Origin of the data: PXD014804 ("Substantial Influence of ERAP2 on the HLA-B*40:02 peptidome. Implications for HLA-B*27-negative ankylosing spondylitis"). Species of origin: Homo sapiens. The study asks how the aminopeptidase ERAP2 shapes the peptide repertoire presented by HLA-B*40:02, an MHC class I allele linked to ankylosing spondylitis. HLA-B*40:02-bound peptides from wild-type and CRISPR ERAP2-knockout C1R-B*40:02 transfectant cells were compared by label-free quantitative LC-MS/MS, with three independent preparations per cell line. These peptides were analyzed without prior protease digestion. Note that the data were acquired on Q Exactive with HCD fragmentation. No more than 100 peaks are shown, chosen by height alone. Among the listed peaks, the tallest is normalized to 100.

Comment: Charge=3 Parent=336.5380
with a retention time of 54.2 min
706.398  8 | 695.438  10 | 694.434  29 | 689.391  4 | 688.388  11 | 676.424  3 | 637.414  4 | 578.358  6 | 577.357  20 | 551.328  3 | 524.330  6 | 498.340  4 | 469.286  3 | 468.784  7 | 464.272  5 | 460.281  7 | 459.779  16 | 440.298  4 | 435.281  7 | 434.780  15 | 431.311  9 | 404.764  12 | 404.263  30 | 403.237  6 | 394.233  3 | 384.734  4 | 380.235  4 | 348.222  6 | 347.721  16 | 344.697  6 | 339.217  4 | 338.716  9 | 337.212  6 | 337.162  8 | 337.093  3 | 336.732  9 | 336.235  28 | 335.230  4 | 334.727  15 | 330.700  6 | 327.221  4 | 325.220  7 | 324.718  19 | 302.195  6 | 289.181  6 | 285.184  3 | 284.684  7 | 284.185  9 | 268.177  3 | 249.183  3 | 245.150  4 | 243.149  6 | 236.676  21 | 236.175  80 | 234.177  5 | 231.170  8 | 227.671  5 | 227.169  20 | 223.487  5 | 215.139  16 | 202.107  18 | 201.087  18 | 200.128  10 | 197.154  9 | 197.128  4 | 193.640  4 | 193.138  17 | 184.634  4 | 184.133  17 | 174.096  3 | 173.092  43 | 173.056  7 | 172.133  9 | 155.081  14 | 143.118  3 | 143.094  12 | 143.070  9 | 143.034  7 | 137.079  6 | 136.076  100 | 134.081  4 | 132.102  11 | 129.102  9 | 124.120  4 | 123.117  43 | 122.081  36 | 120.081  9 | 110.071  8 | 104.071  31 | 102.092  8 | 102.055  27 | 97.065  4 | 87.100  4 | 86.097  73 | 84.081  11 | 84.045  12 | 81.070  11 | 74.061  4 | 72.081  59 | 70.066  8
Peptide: AELGIRHVL, 99%
Modified residues: none | Precursor mass error: -0.2 ppm | Matched intensity: 33% | Cleavages seen: 7 of 8 | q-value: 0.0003 | From protein: Ubiquitin-conjugating enzyme E2 S (UBE2S, Q16763) | Organism: Homo sapiens | Measured neutral mass: 1006.592 Da | Residues whose order the peaks leave open: R6-H7
Identified fragments:
- y1, 132.102
- y2, 231.170
- y4, 524.330
- y5, 637.414
- y6, 694.434
- y6++, 347.721
- y7++, 404.263
- y8++, 468.784
- b2, 201.087
- y8-H2O++, 459.779
- a2, 173.092
- internal-LGIR, 440.298
- internal-GIRH, 464.272
- imm. V, 72.081
- imm. E-H2O, 84.045
- imm. L/I, 86.097
- imm. E, 102.055
- imm. H, 110.071
- imm. L/I isotope, 87.100
- a2 isotope, 174.096
- y6++ isotope, 348.222
- y7++ isotope, 404.764
- y8-H2O++ isotope, 460.281
- y8++ isotope, 469.286
- y6 isotope, 695.438